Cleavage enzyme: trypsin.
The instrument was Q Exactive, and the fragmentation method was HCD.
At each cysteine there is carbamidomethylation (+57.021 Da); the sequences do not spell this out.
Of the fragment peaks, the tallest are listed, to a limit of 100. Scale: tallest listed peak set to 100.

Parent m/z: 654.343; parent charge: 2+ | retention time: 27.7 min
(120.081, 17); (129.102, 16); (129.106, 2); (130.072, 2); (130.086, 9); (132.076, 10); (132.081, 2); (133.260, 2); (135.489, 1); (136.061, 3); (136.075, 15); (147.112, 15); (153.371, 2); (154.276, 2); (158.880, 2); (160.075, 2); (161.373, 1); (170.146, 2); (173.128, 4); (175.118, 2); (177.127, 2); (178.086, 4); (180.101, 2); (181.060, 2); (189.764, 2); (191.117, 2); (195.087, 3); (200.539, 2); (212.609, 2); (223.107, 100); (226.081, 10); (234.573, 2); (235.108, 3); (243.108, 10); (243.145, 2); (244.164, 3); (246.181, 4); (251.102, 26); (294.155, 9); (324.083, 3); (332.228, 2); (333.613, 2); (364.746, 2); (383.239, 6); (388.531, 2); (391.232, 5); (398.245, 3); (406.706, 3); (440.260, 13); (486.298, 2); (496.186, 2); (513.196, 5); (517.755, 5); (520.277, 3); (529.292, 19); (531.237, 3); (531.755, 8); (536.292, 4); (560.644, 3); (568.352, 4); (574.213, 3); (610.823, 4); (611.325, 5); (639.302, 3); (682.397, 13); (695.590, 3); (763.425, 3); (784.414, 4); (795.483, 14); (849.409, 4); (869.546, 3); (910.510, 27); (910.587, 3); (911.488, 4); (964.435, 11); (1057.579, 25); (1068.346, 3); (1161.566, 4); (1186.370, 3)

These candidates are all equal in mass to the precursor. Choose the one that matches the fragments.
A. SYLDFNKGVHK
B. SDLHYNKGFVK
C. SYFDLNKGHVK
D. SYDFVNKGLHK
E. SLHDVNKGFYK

Candidate C. Looking at matched b and y ions, we get 10 for A, 5 for B, 16 for C, 9 for D and 3 for E.

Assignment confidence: 99%
Fragment assignments:
223.107	a2
910.510	y8
251.102	b2
1057.579	y9
529.292	y9++
120.081	imm F
129.102	y1-H2O
147.112	y1
136.075	imm Y
795.483	y7
440.260	y4
682.397	y6
294.155	internal GHV
130.086	y1-NH3
531.755	b9++
383.239	y3
513.196	b4
611.325	y10++ M+1
568.352	y5
246.181	y2
610.823	y10++
1161.566	b10
398.245	y7++
195.087	internal GH
243.145	internal NK